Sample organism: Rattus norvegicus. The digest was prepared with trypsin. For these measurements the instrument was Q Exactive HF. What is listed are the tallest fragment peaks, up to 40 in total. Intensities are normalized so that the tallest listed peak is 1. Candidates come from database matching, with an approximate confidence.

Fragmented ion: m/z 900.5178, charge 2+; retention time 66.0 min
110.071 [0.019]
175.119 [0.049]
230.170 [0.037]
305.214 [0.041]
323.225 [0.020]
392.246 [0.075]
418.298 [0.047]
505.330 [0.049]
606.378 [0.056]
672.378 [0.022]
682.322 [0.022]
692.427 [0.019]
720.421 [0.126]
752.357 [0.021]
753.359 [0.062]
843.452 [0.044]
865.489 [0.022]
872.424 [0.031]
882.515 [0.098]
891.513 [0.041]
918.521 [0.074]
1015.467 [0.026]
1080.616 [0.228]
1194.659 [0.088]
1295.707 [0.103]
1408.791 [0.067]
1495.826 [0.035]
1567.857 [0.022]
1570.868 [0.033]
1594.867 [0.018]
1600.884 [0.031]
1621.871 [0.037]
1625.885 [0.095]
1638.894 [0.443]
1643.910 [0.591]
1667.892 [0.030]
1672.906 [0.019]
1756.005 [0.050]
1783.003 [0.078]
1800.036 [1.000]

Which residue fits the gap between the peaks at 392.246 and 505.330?
The residue mass of leucine or isoleucine (L/I) is 113.084, which matches the gap of 113.084.

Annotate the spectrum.
y1 (175.119) | y5 (672.378) | y7 (882.515) | y9 (1080.616) | y10 (1194.659) | y11 (1295.707) | y12 (1408.791) | b1 (392.246) | b2 (505.330) | b3 (606.378) | b4 (720.421) | b6 (918.521) | y7-17 (865.489) | a4 (692.427) | prec-18(2+) (891.513) | prec (1800.036) | cleaved tag (305.214)

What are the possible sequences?
#1 [+304.2071]-SLTNPTPIQQQLR - 99%